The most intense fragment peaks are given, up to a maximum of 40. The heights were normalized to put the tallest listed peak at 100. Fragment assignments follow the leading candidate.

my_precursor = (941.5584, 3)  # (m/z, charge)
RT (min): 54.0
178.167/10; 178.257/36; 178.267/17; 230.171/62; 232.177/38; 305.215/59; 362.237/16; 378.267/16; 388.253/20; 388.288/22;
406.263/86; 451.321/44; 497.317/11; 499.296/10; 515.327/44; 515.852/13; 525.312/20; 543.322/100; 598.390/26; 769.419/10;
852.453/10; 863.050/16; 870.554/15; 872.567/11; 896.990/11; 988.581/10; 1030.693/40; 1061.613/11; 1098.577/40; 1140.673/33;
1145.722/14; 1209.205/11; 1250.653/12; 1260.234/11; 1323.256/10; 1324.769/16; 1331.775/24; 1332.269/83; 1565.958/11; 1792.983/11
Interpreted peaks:
- 451.321: y1
- 598.390: y2
- 1030.693: y3
- 515.852: y3^2
- 1145.722: y4
- 863.050: y6^2
- 1140.673: y11^2
- 1209.205: y12^2
- 406.263: b1
- 543.322: b2
- 769.419: b4
- 1098.577: b7
- 1792.983: b10
- 896.990: b10^2
- 525.312: b2-H2O
- 852.453: b5-H2O
- 378.267: a1
- 515.327: a2
- 305.215: cleaved tag
Best candidate: [TMTpro]-THPETLDK[TMTpro]FDK[TMTpro]FK[TMTpro], probability 0.99
Chemical formula: C106[13C]28H212N22[15N]8O34 | Mass error: +1.7 ppm | Explained intensity: 57% | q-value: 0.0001 | Protein match: Myoglobin (Mb, P04247) | Organism: Mus musculus | Measured neutral mass: 2821.653 Da | Order not shown by the fragments: P3-E4, T5-D7, K8-F9

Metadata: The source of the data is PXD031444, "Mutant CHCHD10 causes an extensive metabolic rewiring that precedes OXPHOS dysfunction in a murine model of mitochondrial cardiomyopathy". The analysed material came from Mus musculus. Experimental condition: material: heart. The enzyme used for digestion was trypsin. Peptides were fragmented with HCD and the spectra were recorded on Orbitrap Fusion Lumos.